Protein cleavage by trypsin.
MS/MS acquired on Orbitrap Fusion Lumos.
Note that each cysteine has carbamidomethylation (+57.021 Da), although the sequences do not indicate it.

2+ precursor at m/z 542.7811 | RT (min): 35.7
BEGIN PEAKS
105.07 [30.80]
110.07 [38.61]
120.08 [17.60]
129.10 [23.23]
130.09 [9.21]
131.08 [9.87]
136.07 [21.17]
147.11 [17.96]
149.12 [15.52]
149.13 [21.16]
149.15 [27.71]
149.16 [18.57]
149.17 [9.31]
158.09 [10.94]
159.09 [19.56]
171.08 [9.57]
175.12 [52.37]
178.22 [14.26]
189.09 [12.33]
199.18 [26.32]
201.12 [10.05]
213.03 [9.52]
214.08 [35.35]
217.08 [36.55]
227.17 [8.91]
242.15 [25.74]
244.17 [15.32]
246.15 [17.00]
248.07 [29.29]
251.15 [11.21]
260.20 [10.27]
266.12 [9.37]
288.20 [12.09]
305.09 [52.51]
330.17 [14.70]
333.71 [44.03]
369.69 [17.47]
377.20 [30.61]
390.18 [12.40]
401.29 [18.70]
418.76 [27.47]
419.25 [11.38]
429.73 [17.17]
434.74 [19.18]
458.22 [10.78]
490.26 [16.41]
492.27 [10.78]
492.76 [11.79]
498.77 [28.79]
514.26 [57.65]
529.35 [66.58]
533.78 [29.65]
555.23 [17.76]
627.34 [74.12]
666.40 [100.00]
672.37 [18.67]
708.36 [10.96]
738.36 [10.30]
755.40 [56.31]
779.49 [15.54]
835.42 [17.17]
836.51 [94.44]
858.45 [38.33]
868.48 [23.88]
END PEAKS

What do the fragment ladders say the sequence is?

The precursor has m/z 542.7811 and charge 2+, which gives a neutral mass of 1083.548 Da.

y ladder, read from the C-terminal end, beginning with water plus a proton (19.018):
y1 175.12: +156.10 = R
y2 246.15: +71.03 = A
y3 377.20: +131.05 = M
y4 514.26: +137.06 = H
y5 627.34: +113.08 = L/I
y6 755.40: +128.06 = Q
y7 868.48: +113.08 = L/I
Gap between the last y ion and the whole peptide (MH+): 216.07 = a gap consistent with D + T, or E + S

b ions read from the N-terminal end; the starting point is a proton (1.007):
b2 217.08: +216.07 = a gap consistent with D + T, or E + S
b3 330.17: +113.09 = L/I
b4 458.22: +128.05 = Q
b6 708.36: +250.14 = a gap consistent with H + L/I
Last b ion to MH+ minus water: 358.18 = a gap, left open

The steps fix [216.07]LQLHMAR, where a mass stands for residues that they leave open. L is written for L/I.

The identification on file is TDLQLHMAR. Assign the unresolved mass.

TD accounts for the 216.07 gap (calc. 216.075).
The peptide's calculated mass is 1083.550 Da.

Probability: 0.99
Peak assignments:
y1 175.12
y2 246.15
y3 377.20
y4 514.26
y5 627.34
y6 755.40
y7 868.48
y7 2+ 434.74
b2 217.08
b3 330.17
b4 458.22
b6 708.36
y1-NH3 158.09
y6-NH3 738.36
y6-NH3 2+ 369.69
a2 189.09
precursor-H2O 2+ 533.78
immonium H 110.07
Likely co-fragmented peptide: SCGLHQLLR, charge 2, m/z 542.29; its peaks: b2 248.07, y2 288.20, b3 305.09, y3 401.29, y4 529.35, b5 555.23, y5 666.40, y6 779.49, y7 836.51